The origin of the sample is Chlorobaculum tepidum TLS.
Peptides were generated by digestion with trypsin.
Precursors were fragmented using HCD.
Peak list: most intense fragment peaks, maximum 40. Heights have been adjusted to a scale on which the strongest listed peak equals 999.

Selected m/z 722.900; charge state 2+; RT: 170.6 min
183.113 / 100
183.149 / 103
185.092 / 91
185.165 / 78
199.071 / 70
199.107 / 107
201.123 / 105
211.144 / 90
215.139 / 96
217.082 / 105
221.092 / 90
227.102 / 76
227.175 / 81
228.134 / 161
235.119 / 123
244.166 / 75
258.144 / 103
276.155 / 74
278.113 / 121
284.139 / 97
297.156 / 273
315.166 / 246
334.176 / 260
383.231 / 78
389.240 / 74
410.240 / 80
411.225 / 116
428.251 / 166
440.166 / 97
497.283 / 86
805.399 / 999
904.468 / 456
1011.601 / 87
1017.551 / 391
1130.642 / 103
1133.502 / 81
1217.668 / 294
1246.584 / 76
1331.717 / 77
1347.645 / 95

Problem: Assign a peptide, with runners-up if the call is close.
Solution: INSLLVPWFAER 99%

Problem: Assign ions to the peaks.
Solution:
805.399  y6
904.468  y7
1017.551  y8
1130.642  y9
1217.668  y10
1331.717  y11
228.134  b2
315.166  b3
428.251  b4
297.156  b3-H2O
410.240  b4-H2O
411.225  b4-NH3
183.113  SL-H2O internal
201.123  SL internal
227.175  LL internal
284.139  PW internal

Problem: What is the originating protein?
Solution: Phosphoribosylaminoimidazole-succinocarboxamide synthase (purC, Q8KDT4), residues 158 to 169.